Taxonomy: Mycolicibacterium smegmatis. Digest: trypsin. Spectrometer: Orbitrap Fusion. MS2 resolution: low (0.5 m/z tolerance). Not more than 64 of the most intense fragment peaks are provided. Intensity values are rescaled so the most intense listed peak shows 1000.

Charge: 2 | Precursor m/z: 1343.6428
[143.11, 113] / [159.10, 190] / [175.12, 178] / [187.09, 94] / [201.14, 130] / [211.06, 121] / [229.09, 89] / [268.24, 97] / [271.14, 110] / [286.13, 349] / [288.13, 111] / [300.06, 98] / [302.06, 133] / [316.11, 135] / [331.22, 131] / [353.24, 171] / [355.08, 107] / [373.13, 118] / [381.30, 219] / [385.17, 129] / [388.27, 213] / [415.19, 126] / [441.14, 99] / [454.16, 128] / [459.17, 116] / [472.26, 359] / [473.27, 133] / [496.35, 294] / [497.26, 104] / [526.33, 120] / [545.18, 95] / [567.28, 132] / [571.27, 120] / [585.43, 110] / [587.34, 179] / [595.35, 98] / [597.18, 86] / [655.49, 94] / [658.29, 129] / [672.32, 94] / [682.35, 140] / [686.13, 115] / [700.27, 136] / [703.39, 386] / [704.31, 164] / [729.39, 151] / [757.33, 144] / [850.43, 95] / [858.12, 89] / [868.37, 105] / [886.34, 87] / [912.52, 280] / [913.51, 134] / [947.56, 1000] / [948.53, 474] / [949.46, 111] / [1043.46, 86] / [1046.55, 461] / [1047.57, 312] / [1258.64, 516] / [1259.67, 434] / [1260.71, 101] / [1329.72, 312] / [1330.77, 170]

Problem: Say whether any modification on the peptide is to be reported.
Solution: The answer is no.

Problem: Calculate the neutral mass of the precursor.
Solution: Evaluating 2 × (m/z − 1.00728) gives 2685.271 Da.

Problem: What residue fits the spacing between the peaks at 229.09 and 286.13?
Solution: The spacing comes out at 57.04. That corresponds to glycine (G), residue mass 57.02.

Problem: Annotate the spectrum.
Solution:
y1: 175.12
y3: 331.22
y4: 388.27
y5: 459.17
y7: 703.39
y8: 850.43
y9: 947.56
y10: 1046.55
y12: 1258.64
y13: 1329.72
b2: 229.09
b3: 286.13
b6: 585.43
b7: 700.27
b8: 886.34
b2-H2O: 211.06
b4-H2O: 381.30
b6-H2O: 567.28
b7-H2O: 682.35
b8-H2O: 868.37
a2: 201.14
a7: 672.32
W immonium: 159.10
y7 M+1: 704.31
y9 M+1: 948.53
y10 M+1: 1047.57
y12 M+1: 1259.67
y13 M+1: 1330.77

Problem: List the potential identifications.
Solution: EVGLDADWVDAADAPDVPFPFAGGVR (confidence 99%)

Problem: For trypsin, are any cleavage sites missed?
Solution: No missed cleavages.

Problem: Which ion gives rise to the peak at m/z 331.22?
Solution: m/z 331.22 is assigned as y3, that is, the last 3 residues (GVR), charge 1+.